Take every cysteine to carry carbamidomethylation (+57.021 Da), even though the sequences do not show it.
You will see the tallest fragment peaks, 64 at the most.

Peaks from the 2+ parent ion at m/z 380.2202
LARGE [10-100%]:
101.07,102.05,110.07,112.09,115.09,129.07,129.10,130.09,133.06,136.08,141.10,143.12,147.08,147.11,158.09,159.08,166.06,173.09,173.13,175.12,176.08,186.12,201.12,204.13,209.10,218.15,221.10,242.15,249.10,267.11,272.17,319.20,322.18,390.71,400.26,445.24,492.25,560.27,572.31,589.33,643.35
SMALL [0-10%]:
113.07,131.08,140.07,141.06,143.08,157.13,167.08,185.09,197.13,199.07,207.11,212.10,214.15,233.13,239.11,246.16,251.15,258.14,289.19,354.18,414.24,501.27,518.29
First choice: QTAAVAAK, 0.65
Measured neutral mass: 758.426 Da
Peak identities: {"101.07": "a1", "129.10": "y1-H2O", "130.09": "y1-NH3", "147.11": "y1", "201.12": "y2-NH3", "212.10": "b2-H2O", "218.15": "y2", "289.19": "y3", "354.18": "b4-H2O"}

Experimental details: Digestion of the proteins employed trypsin. The instrument in this experiment was Q Exactive HF; ions were fragmented by HCD.